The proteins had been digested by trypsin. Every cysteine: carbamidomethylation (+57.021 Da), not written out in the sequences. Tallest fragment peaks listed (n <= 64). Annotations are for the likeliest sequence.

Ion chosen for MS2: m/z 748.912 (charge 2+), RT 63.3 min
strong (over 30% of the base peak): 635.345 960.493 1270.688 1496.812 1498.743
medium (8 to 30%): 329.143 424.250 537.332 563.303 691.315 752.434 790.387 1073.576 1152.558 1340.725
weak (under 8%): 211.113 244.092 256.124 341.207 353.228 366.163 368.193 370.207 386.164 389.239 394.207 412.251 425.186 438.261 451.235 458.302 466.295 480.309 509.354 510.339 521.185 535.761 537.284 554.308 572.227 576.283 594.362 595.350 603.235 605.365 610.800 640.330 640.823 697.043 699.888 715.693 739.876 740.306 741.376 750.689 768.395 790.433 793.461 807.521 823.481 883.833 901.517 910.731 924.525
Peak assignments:
b(5): 424.250
y(10)^2+: 537.284
b(6): 537.332
y(5): 576.283
b(7): 594.362
y(12)^2+: 635.345
y(6): 691.315
y(7): 790.387
y(9): 960.493
y(10): 1073.576
y(13): 1340.725
p: 1496.812
Rank 1: VGAPVIGLVDCAGLR - 0.99
Formula: C65H113N19O19S | Calculated monoisotopic mass: 1495.8181 Da | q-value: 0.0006